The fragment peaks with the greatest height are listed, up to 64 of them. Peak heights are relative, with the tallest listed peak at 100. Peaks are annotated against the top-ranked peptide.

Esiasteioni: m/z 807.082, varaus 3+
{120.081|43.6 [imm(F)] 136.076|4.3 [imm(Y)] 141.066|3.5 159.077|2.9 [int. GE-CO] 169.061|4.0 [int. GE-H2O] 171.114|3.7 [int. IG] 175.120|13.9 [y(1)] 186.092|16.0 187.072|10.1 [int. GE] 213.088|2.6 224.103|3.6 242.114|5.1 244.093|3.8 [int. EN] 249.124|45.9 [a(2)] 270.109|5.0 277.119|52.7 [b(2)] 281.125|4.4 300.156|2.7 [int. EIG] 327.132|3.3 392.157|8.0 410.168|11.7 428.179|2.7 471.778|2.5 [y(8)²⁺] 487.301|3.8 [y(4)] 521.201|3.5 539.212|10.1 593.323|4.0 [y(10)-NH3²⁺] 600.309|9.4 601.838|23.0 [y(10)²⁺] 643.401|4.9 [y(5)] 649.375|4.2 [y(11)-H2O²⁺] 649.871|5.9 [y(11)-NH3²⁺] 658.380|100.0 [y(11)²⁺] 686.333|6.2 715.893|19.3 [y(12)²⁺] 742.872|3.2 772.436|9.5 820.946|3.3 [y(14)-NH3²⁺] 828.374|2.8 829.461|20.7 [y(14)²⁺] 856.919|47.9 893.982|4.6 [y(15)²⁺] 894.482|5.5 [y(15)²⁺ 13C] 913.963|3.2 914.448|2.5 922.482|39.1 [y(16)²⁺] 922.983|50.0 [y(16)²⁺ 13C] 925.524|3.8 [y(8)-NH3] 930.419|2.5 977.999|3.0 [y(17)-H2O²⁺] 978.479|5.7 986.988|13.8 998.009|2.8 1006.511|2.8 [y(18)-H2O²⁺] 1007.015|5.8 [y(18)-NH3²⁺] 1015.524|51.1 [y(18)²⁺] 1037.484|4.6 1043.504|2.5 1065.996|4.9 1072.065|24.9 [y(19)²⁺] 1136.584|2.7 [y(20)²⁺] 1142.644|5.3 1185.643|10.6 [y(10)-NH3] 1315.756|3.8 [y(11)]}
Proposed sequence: FEIGEGENLDLPYGLERAIQR
Conf.: high
Also possible: none
Molecular formula: C107H167N29O35 | Intensity explained: 74% | Cleavages seen: 13 of 20 | Observed mass: 2418.224 Da | Order taken from the database: G4-E5, N8-L9, P12-Y13, G14-E16, A18-Q20

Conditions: Derived from Homo sapiens. Proteolysis: trypsin. Method used for fragmentation: HCD.